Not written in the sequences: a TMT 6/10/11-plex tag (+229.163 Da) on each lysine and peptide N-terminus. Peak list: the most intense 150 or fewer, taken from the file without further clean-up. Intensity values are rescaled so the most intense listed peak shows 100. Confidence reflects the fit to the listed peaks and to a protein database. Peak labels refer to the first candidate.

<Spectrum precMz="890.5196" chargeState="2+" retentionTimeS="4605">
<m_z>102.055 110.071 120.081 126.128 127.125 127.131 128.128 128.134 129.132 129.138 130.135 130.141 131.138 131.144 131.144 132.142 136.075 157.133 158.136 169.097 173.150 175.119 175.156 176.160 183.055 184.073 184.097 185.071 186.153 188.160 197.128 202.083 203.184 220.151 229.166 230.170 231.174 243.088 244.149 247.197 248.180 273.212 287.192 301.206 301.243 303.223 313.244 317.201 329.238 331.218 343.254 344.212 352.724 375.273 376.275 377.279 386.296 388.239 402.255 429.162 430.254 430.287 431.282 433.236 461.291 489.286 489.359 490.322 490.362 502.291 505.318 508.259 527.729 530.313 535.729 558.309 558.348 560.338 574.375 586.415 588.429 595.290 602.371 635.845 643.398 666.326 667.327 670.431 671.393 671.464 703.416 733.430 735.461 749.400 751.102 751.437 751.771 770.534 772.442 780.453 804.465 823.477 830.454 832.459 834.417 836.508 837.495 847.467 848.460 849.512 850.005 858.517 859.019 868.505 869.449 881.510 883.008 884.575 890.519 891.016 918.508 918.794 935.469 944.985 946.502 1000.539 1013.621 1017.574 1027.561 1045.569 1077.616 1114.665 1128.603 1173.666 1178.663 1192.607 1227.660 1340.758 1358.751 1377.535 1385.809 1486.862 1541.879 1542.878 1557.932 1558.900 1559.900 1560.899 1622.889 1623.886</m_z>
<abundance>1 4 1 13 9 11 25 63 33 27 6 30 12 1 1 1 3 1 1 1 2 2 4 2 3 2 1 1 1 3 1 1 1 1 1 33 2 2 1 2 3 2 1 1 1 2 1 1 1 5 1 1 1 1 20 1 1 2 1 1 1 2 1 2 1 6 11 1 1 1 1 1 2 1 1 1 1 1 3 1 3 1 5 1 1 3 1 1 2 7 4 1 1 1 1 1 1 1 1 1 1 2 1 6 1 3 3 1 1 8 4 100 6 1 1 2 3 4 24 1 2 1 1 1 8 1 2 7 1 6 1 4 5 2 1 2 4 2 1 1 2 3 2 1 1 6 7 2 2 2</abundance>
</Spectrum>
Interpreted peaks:
102.055  imm(E)
126.128  reporter
127.125  reporter
127.131  reporter
128.128  reporter
128.134  reporter
129.132  reporter
129.138  reporter
130.135  reporter
130.141  reporter
131.138  reporter
131.144  reporter
131.144  reporter
132.142  reporter isotope
230.170  intact tag
231.174  intact tag isotope
303.223  a1
331.218  b1
376.275  y1
377.279  y1 isotope
388.239  b2
461.291  a3
489.286  b3
489.359  y2
490.362  y2 isotope
574.375  a4
588.429  y3
602.371  b4
671.464  y4-CH4SO
703.416  b5
735.461  y4
770.534  y5-CH4SO
804.465  a6
832.459  b6
858.517  precursor-CH4SO^2
859.019  precursor-CH4SO^2 isotope
881.510  precursor-H2O^2
884.575  y6-CH4SO
890.519  precursor^2
891.016  precursor^2 isotope
918.508  a7
946.502  b7
1013.621  y7-CH4SO
1017.574  a8
1027.561  b8-H2O
1045.569  b8
1077.616  y7
1114.665  y8-CH4SO
1128.603  b9-CH4SO
1178.663  y8
1192.607  b9
1340.758  b11-CH4SO
1385.809  y11-CH4SO
Candidate sequences:
- TGTLTENVM(ox)VLK, 0.99
Calculated monoisotopic mass: 1779.0218 Da
Precursor error: +1.6 ppm

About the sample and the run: The analysed material came from Plasmodium falciparum. Recorded for this sample: material: schizont-infected erythrocytes; genotype: PfAIP-2xFKBP-GFP with mCherry-FRB-BirA* ligase; extract: streptavidin enrichment of biotinylated proteins; method: TMT labelling, nanoLC-MS/MS Q Exactive Plus, positive DDA; mixed samples: rapalog-treated and untreated. The proteins had been digested by trypsin.